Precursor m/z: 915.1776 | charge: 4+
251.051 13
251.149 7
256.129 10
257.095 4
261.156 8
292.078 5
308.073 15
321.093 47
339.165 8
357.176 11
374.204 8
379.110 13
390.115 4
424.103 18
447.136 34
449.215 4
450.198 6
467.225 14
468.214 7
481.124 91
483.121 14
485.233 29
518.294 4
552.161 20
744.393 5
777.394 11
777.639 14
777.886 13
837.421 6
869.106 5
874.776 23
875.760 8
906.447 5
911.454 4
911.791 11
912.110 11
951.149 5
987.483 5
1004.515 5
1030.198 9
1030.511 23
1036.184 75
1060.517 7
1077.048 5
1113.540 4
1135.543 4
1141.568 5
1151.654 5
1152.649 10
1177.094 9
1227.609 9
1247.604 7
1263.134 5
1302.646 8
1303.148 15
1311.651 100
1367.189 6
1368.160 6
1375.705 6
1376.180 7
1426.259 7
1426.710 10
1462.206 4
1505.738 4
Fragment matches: 251.149 (int(HI)), 256.129 (int(APS)), 257.095 (b2-64), 261.156 (y2), 292.078 (int(MCG)), 321.093 (b2), 357.176 (int(PSAT)), 424.103 (b3), 481.124 (b4), 485.233 (int(PSATQ)), 518.294 (y4), 552.161 (b5), 744.393 (y12^2), 837.421 (y14^2), 874.776 (y23^3), 951.149 (y25^3), 1036.184 (y28^3), 1077.048 (y18^2), 1141.568 (y19^2), 1177.094 (y20^2), 1227.609 (y21^2), 1263.134 (y22^2), 1302.646 (y23-18^2), 1303.148 (y23-17^2), 1311.651 (y23^2), 1367.189 (y24-17^2)
Best candidate: [+42.0106]-M[+15.9949]MCGAPSATQPATAETQHIADQVRSQLEEKENK
Match confidence: 50%
Could also be: [+42.0106]-MM[+15.9949]CGAPSATQPATAETQHIADQVRSQLEEKENK (prob. 45%)
Precursor neutral mass: 3656.681 Da

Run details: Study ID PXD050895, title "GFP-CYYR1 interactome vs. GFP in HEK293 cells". Biological source: Homo sapiens. Conditions of this sample: strain: HEK293; material: cell lysate; extract: GFP-Trap affinity pull-down. Enzyme: trypsin. The spectra come from Q Exactive HF-X, and fragmentation was by HCD.